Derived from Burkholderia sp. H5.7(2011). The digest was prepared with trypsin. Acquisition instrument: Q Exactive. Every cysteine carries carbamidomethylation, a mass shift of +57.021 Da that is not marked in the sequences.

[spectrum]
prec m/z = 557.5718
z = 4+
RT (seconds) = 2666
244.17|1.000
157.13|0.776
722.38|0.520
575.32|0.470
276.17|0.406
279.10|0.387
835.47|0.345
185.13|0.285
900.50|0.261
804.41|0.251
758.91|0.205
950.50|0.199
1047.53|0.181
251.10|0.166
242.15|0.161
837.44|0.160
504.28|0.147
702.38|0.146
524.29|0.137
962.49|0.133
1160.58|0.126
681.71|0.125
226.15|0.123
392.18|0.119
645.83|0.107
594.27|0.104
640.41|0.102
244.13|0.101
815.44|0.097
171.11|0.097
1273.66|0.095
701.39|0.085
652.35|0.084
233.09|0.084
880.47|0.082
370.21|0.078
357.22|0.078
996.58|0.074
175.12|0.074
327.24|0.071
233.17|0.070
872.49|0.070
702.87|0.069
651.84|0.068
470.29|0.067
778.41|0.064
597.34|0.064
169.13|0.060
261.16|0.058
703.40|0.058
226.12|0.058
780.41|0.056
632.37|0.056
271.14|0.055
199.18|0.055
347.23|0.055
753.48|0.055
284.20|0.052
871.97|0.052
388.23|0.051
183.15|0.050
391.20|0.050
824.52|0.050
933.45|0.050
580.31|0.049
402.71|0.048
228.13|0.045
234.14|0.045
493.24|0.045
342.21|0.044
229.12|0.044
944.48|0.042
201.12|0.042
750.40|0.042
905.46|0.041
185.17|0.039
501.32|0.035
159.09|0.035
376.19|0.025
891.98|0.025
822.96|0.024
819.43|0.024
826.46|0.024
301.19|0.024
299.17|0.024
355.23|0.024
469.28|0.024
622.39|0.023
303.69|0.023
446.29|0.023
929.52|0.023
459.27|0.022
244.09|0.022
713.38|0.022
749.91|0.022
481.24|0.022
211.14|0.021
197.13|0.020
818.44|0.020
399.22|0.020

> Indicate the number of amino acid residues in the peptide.
It contains 21 residues.

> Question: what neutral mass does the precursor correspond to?
The calculation (m/z − 1.00728) × 4 returns 2226.258 Da.

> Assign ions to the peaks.
- 157.13: a2
- 185.13: b2
- 226.15: y2-H2O
- 228.13: int. LGG
- 242.15: b3
- 244.17: y2
- 284.20: int. LGL
- 299.17: int. LGGA
- 327.24: a4
- 355.23: b4
- 399.22: int. GLID
- 470.29: int. LIDK
- 524.29: y10²⁺
- 580.31: y11-NH3²⁺
- 645.83: y12²⁺
- 652.35: y5
- 681.71: y19³⁺
- 702.38: y13²⁺
- 749.91: y14-H2O²⁺
- 750.40: y14-NH3²⁺
- 758.91: y14²⁺
- 780.41: y7
- 819.43: y8-H2O
- 822.96: y15²⁺
- 824.52: b8
- 837.44: y8
- 871.97: y16-NH3²⁺
- 880.47: y16²⁺
- 950.50: y9

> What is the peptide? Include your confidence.
ALGLIDKIINEPLGGAHRDPK
Probability: 0.99
Not ruled out: none

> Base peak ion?
m/z 244.17 is due to y2, that is, the last 2 residues (PK), charge 1+.

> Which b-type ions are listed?
b2, b3, b4 and b8.

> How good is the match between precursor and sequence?
Compared with the calculated m/z (557.5694), the error amounts to +4.3 ppm.

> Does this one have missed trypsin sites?
n = 2; after K7 and R18.